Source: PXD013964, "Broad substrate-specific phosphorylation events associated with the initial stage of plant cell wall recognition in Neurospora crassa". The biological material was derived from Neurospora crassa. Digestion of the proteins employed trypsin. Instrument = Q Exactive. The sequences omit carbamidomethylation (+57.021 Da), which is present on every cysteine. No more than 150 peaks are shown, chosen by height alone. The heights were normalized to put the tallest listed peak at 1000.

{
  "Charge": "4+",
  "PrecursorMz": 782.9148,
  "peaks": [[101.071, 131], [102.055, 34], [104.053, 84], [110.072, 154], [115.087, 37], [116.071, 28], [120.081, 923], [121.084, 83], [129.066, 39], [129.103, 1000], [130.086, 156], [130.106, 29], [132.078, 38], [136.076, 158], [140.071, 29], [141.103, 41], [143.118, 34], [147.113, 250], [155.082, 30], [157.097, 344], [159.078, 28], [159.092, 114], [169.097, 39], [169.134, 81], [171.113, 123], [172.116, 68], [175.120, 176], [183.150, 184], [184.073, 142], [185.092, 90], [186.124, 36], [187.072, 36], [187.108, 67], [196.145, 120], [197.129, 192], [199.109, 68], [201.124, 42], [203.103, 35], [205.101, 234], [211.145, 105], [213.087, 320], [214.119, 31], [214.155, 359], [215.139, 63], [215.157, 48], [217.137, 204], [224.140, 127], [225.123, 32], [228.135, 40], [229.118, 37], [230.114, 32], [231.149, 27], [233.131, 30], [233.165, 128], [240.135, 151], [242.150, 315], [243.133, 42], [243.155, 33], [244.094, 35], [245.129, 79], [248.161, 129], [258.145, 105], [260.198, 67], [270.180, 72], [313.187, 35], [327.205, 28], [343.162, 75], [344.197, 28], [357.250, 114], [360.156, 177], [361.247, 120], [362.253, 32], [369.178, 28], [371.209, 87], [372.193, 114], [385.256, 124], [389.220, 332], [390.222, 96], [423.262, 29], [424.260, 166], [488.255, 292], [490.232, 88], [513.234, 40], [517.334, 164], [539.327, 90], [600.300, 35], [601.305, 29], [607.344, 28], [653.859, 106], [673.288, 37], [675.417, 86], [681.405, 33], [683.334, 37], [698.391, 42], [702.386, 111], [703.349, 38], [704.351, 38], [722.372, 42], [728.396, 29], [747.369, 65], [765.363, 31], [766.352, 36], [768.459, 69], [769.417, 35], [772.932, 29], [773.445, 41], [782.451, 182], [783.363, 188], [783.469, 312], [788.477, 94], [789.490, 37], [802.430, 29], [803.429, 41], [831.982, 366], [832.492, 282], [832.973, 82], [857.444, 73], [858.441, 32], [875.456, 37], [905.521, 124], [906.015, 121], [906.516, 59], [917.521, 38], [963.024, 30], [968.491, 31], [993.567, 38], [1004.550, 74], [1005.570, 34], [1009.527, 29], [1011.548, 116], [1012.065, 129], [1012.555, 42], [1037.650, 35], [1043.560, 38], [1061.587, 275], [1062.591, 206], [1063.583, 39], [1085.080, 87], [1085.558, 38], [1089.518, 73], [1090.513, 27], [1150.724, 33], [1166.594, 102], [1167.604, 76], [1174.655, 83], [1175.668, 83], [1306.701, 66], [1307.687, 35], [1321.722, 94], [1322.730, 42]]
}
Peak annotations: 147.11 y1, 260.20 y2, 357.25 y3, 768.46 y7, 1037.65 y9, 1150.72 y10, 675.42 y12++, 831.98 y15++, 905.52 y16++, 963.02 y17++, 1011.55 y18++, 1085.08 y19++, 490.23 b4, 703.35 b6, 129.10 y1-H2O, 130.09 y1-NH3, 327.21 y6-H2O++, 205.10 a2, 1043.56 precursor+++, 313.19 internal-QAI, 343.16 internal-ENV, 360.16 internal-FPD, 513.23 internal-PTDQA, 673.29 internal-PDFPTD, 101.07 Q immonium, 102.06 E immonium, 104.05 M immonium, 120.08 F immonium, 121.08 F immonium iso1, 130.11 y1-H2O iso1, 906.02 y16++ iso1, 906.52 y16++ iso2
Candidate: TMKENVEKFPDFPTDQAIIRPLSNPIK 0.90
Modifications: none
Theoretical neutral mass: 3127.6376 Da
Precursor mass error: -2.4 ppm
Cleavages seen: 14 of 26
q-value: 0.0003
Source protein: dihydroxy-acid dehydratase (NCU04579, Q1K658)
Taxon: Neurospora crassa
Observed mass: 3127.630 Da